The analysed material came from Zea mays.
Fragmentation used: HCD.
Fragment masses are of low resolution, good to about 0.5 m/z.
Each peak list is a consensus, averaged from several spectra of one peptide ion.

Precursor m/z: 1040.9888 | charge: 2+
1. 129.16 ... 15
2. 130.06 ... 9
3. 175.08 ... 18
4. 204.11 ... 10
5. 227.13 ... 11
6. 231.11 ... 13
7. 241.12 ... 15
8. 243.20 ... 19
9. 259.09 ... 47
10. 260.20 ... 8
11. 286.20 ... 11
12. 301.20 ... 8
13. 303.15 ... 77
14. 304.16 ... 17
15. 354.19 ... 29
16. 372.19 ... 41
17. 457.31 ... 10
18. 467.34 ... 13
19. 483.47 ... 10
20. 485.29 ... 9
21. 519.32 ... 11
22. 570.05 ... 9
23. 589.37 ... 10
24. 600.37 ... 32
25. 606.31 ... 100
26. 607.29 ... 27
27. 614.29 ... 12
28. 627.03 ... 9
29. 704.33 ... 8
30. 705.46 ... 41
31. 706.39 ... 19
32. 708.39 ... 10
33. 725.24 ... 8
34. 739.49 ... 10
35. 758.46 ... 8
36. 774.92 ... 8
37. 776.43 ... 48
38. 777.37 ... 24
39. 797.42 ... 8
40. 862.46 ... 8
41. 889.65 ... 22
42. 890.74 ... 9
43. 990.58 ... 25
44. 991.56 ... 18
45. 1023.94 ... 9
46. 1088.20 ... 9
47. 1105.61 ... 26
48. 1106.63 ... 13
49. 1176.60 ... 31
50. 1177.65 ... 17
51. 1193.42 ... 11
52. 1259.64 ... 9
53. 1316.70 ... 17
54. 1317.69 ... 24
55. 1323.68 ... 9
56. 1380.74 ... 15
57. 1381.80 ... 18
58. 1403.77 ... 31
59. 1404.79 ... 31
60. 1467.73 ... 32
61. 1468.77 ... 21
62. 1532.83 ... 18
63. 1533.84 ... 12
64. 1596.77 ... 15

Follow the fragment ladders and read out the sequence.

The neutral mass calculated from the precursor m/z 1040.9888 and charge 2+ is 2079.963 Da.

With water plus a proton (19.018) as the starting point, the y ladder from the C-terminus reads:
y1 175.08: +156.06 = R
y2 303.15: +128.07 = K/Q
y4 519.32: +216.17 = possibly C + L/I, or D + T, or E + S
y5 606.31: +86.99 = S
y6 705.46: +99.15 = V
y7 776.43: +70.97 = A
y8 889.65: +113.22 = L/I
y9 990.58: +100.93 = T
y10 1105.61: +115.03 = D
y11 1176.60: +70.99 = A
y12 1323.68: +147.08 = tentatively F, or M(+15.99)
y13 1380.74: +57.06 = G
y14 1467.73: +86.99 = S
y15 1596.77: +129.04 = E
Remainder from the last y ion to MH+: 484.20 = an unassigned stretch

b ladder (N-terminus first), start = proton (1.007):
b2 259.09: +258.08 = tentatively E + E
b3 372.19: +113.10 = L/I
b4 485.29: +113.10 = L/I
b5 614.29: +129.00 = E
b7 758.46: +144.17 = possibly G + S

Together the steps give {258.08}LLESG{147.08}ADTLAVS{216.17}(K/Q)R, with each open stretch written as its mass. Mass does not tell L from I, so L stands for either.

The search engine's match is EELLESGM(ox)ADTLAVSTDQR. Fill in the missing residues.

258.08: EE, 258.085 by calculation
147.08: M(ox), 147.035 by calculation
216.17: TD, 216.075 by calculation
Total: 2079.963 Da calculated, 2079.963 Da from the precursor.

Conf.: 0.99
Fragment assignments: 175.08 [y1+] | 231.11 [a2+] | 241.12 [b2-H2O+] | 259.09 [b2+] | 286.20 [y2-NH3+] | 303.15 [y2+] | 354.19 [b3-H2O+] | 372.19 [b3+] | 457.31 [a4+] | 467.34 [b4-H2O+] | 485.29 [b4+] | 519.32 [y4+] | 606.31 [y5+] | 607.29 [y5+ isotope] | 614.29 [b5+] | 705.46 [y6+] | 706.39 [y6+ isotope] | 758.46 [b7+] | 776.43 [y7+] | 777.37 [y7+ isotope] | 889.65 [y8+] | 890.74 [y8+ isotope] | 990.58 [y9+] | 991.56 [y9+ isotope] | 1105.61 [y10+] | 1106.63 [y10+ isotope] | 1176.60 [y11+] | 1177.65 [y11+ isotope] | 1323.68 [y12+] | 1380.74 [y13+] | 1467.73 [y14+] | 1468.77 [y14+ isotope] | 1596.77 [y15+]